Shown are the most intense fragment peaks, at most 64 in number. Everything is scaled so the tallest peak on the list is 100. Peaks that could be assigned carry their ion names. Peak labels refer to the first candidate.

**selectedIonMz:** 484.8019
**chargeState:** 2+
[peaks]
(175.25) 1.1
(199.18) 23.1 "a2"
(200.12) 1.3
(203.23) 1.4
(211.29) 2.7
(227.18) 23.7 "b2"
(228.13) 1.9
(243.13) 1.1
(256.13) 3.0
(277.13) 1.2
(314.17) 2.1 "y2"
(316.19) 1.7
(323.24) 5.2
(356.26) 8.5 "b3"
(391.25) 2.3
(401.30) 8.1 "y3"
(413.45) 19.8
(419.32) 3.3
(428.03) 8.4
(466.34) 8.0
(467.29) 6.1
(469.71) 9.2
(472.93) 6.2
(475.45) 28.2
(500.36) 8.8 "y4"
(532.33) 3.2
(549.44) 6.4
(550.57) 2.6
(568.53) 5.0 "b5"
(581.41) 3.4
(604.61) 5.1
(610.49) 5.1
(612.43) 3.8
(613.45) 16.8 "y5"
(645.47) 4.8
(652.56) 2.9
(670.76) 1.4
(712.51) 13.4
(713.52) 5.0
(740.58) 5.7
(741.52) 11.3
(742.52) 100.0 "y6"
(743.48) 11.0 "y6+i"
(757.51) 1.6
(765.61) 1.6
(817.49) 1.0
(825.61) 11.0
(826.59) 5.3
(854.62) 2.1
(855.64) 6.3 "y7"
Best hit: LLEIVSYK[+4.0251]
Chance of being right: 0.99
Theoretical neutral mass: 967.5892 Da
Observed mass: 967.589 Da
Order not shown by the fragments: Y7-K8

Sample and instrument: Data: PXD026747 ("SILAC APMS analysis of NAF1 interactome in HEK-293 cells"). The sample analysed here came from Homo sapiens. The sample: strain: Flp-In T-REx 293; material: cells; time: 3 h induction. The peptides come from proteins digested with trypsin. The experiment used LTQ Orbitrap Elite as its mass spectrometer. Low-resolution MS/MS; allow 0.5 m/z on fragment masses.